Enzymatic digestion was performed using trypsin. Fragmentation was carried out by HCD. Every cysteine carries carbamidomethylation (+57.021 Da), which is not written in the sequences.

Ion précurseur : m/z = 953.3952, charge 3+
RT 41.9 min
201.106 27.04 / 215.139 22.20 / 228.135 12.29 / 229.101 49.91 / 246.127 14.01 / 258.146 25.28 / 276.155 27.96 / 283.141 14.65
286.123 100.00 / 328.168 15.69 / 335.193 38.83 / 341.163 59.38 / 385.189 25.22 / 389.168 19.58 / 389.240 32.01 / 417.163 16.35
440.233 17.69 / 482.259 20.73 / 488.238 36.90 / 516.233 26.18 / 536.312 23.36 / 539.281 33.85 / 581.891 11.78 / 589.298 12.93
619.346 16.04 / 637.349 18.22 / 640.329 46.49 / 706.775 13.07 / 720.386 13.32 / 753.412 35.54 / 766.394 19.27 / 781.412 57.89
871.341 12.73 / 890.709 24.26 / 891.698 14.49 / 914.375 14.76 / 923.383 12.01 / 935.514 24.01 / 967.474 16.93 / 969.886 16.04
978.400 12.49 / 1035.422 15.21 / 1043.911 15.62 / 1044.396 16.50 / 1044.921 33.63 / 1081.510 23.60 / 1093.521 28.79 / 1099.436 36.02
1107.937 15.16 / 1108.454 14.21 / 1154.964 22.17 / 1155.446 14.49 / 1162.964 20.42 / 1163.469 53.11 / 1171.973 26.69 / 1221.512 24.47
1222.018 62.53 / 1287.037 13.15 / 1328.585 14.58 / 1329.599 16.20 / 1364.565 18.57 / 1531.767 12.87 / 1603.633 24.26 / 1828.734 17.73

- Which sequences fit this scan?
  MGPMVQQMQSHCDSCNGEGSTFLEK (confident)

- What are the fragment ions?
  * 201.106 = internal-PM-28
* 228.135 = internal-VQ
* 229.101 = internal-PM
* 258.146 = y2-18
* 276.155 = y2
* 286.123 = b3
* 328.168 = internal-PMV
* 385.189 = internal-GPMV
* 389.168 = a4
* 389.240 = y3
* 417.163 = b4
* 488.238 = a5
* 516.233 = b5
* 536.312 = y4
* 619.346 = y5-18
* 637.349 = y5
* 781.412 = y7
* 890.709 = y23^3+
* 914.375 = y16^2+
* 967.474 = y9
* 969.886 = y17-17^2+
* 978.400 = y17^2+
* 1035.422 = y18-17^2+
* 1043.911 = y18^2+
* 1081.510 = y10
* 1099.436 = y19-17^2+
* 1107.937 = y19^2+
* 1162.964 = y20-18^2+
* 1163.469 = y20-17^2+
* 1171.973 = y20^2+
* 1221.512 = y21^2+
* 1222.018 = y21^2+ M+1
* 1287.037 = y22^2+
* 1328.585 = y12
* 1329.599 = y12 M+1
* 1603.633 = y14